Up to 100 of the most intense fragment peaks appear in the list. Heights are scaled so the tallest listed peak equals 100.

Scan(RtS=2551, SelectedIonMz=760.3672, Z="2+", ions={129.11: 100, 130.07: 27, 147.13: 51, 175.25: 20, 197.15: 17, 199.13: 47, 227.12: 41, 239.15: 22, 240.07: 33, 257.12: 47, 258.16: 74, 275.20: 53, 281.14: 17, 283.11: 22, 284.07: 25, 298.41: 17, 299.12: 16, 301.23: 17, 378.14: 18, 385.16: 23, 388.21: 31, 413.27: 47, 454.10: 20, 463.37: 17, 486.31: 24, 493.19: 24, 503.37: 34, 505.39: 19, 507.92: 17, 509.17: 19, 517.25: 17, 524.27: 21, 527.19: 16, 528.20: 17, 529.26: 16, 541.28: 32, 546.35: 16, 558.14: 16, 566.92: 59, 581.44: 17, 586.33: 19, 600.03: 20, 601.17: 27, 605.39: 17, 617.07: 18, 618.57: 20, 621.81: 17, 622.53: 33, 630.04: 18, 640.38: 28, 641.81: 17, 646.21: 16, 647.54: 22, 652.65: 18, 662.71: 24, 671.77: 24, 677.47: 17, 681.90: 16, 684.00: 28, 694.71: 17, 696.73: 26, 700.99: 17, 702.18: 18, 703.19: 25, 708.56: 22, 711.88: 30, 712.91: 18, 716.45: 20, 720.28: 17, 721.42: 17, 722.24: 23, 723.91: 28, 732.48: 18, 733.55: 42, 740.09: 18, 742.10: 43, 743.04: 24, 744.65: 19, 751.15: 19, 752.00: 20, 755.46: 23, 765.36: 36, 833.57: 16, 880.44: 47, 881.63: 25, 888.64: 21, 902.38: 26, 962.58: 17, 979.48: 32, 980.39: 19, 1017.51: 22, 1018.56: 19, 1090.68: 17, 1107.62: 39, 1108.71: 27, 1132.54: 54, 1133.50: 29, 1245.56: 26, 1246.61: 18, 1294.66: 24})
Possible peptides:
1. PEGEKVDFDDIQK, 99%
Mods: none; Molecular formula: C66H102N16O25; Monoisotopic mass: 1518.7202 Da; Matched intensity: 47%; Bonds covered: 12 of 12; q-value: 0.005; Species: Mus musculus; Specificity: one end was not made by the enzyme
Matched peaks:
* 147.13 = y1
* 275.20 = y2
* 388.21 = y3
* 503.37 = y4
* 765.36 = y6
* 880.44 = y7
* 979.48 = y8
* 1107.62 = y9
* 647.54 = y11(2+)
* 711.88 = y12(2+)
* 227.12 = b2
* 284.07 = b3
* 413.27 = b4
* 541.28 = b5
* 640.38 = b6
* 755.46 = b7
* 902.38 = b8
* 1017.51 = b9
* 1132.54 = b10
* 566.92 = b10(2+)
* 1245.56 = b11
* 129.11 = y1-H2O
* 257.12 = y2-H2O
* 258.16 = y2-NH3
* 486.31 = y4-NH3
* 524.27 = b5-NH3
* 199.13 = a2
* 385.16 = a4
* 881.63 = y7 13C
* 980.39 = y8 13C
* 1108.71 = y9 13C
* 1133.50 = b10 13C
* 1246.61 = b11 13C

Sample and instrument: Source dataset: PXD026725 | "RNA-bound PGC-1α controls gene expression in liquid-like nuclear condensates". Taxon: Mus musculus. The study asks how the C-terminal domain of the transcriptional coactivator PGC-1α binds RNA and assembles protein complexes in muscle cells. Recombinant His-tagged PGC-1α CTD was used to pull down interacting proteins from C2C12 myotube nuclear extracts, with or without RNase treatment, against no-bait controls; TMT proteomics was also performed. The proteins underwent trypsin digestion. Fragment tolerance: 0.5 m/z.